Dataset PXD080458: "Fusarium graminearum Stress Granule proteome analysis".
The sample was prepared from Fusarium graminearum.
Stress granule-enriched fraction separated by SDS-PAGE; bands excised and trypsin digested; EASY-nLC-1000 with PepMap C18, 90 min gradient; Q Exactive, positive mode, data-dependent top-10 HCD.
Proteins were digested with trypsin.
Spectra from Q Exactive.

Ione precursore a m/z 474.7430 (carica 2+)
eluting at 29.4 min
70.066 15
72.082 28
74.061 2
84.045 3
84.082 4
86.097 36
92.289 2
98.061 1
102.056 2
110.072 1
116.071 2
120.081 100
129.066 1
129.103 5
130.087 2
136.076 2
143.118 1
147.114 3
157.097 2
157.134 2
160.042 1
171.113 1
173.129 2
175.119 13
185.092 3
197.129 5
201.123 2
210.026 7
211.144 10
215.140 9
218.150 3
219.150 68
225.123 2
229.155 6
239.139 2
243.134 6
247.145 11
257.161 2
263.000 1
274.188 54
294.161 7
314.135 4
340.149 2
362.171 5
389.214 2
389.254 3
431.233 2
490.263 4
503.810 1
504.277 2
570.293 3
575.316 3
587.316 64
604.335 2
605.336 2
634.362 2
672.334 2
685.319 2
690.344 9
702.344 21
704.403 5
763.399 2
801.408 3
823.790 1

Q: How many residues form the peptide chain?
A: The peptide has 8 residues.

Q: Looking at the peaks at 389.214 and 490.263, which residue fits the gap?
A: The separation is 101.049, consistent with threonine (T) at residue mass 101.048.

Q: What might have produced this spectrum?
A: FVDPTDVR
Estimated probability: 0.99

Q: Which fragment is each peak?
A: 70.07 [P immonium], 72.08 [V immonium], 74.06 [T immonium], 120.08 [F immonium], 175.12 [y1], 219.15 [a2], 247.15 [b2], 257.16 [y2-NH3], 274.19 [y2], 294.16 [y5²⁺], 314.14 [int. DPT], 362.17 [b3], 389.21 [y3], 490.26 [y4], 570.29 [y5-NH3], 587.32 [y5], 685.32 [y6-NH3], 702.34 [y6], 801.41 [y7]

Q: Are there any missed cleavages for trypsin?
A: Zero missed sites.

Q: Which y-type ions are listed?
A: y1, y2, y3, y4, y5, y6 and y7.

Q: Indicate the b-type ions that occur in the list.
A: b2 and b3.